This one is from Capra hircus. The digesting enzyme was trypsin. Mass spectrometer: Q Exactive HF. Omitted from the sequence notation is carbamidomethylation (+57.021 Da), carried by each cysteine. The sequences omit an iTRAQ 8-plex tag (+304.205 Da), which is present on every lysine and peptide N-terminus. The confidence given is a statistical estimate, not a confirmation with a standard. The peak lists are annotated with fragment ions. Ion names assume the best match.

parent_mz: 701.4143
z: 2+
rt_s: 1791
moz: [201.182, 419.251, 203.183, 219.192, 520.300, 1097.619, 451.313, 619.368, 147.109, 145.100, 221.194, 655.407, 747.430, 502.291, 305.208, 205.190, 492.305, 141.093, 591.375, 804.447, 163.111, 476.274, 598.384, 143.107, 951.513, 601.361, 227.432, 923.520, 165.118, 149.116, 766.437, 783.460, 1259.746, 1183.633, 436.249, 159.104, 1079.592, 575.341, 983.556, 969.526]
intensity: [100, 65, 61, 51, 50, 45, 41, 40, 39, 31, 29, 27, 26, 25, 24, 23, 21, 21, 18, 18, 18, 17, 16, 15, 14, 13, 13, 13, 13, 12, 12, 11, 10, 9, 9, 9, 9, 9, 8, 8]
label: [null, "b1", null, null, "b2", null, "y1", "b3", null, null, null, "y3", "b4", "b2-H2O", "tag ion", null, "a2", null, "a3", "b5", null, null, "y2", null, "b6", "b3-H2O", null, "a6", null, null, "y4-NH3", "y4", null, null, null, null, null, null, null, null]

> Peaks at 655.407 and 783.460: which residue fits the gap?
Delta = 128.053; match: glutamine (Q) (residue mass 128.059).

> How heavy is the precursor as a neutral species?
1400.814 Da, from (m/z − 1.00728) × 2.

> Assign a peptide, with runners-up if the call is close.
1. NTVQGFK (99%)

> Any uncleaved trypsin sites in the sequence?
None.

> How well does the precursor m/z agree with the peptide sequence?
Expected m/z 701.4191; deviation -6.9 ppm.